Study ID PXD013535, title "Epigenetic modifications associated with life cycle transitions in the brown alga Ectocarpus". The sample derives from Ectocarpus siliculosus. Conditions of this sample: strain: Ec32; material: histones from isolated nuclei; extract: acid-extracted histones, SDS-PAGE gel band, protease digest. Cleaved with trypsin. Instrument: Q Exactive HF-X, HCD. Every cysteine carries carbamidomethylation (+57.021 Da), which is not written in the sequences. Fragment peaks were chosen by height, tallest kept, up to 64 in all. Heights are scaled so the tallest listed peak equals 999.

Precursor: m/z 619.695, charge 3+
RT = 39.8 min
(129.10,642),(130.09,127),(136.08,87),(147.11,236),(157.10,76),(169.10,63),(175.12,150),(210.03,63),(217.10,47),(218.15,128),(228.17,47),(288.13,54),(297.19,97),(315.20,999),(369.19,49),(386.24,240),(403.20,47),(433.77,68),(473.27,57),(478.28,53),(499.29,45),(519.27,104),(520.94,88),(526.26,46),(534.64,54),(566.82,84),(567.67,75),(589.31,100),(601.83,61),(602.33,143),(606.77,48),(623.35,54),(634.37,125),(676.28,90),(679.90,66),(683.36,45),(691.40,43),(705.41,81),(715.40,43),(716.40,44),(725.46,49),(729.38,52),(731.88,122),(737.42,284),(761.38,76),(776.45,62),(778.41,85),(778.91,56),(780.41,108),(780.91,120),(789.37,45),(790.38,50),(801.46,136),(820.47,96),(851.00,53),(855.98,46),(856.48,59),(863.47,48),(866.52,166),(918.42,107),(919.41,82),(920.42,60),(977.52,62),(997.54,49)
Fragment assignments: y1 +K = 147.11; y2 +A = 218.15; y9 = 866.52; y9^2 = 433.77; y11^2 +HE = 566.82; y12^2 +I = 623.35; y13^2 +L = 679.90; y14^2 +D = 737.42; y15^2 +K = 801.46; y15^3 = 534.64; y16^2 +V = 851.00; y16^3 = 567.67; b2 +GV = 157.10; b5 +VKD = 499.29; b7 +LI = 725.46; b14^2 = 715.40; b16^2 +PL = 820.47; b17^2 +A = 855.98; y1-17 = 130.09; a2 = 129.10; a3 = 228.17; b17^2 iso1 = 856.48
Matches: {"GVVKDLIHEPGRGAPLAK": 0.95}
Mods: none; Elemental formula: C83H141N25O23; Calculated mass: 1856.0632 Da; Explained intensity: 38%; Backbone bonds with an ion: 10 of 17; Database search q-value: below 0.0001; Protein: Uncharacterized protein (Esi_0092_0010, D7G8U3); Position in protein: 43-60; Species: Ectocarpus siliculosus; Stretches of unproven order: G1-V2, H8-E9, P10-A14, P15-L16